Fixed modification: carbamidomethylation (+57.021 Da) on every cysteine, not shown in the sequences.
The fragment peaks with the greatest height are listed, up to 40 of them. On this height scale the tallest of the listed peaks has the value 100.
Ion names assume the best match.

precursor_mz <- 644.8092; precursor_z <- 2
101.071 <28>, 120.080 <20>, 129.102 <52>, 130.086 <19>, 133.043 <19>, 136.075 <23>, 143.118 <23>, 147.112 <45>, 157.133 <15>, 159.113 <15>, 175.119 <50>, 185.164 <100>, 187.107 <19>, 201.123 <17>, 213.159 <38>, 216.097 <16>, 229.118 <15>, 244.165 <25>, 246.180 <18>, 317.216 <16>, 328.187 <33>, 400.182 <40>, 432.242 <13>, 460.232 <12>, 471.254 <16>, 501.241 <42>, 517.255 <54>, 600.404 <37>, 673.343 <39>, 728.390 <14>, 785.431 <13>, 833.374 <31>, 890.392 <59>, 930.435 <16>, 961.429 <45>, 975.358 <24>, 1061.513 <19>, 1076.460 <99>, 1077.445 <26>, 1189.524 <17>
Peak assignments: y1 +R = 175.119; y4 +GPM = 460.232; y5 +G = 517.255; y7 +GV = 673.343; y8 +C = 833.374; y9 +G = 890.392; y10 +A = 961.429; y11 +D = 1076.460; b2 +VL = 213.159; b3 +D = 328.187; a2 = 185.164; int(LD-CO) = 201.123; int(LD) = 229.118; imm C(cam) = 133.043
Call: VLDAGCGVGGPMR
Probability correct: 99%
Chemical formula: C52H89N17O17S2 | Theoretical neutral mass: 1287.6064 Da | Matched intensity: 50% | Stretches of unproven order: V1-L2, G7-V8, G10-M12

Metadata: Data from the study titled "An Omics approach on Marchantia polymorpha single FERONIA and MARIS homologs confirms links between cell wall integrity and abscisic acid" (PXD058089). Taxonomy: Marchantia polymorpha. Conditions of this sample: run type: fraction series; material: thallus with rhizoids; pooled conditions: Tak-1, Tak-2, Mpfer-1, Mpmri-1; extract: strong cation exchange fractionation; fraction: SCX fraction 5. Protease for the digest: trypsin. The instrument was Q Exactive Plus, and the fragmentation method was HCD.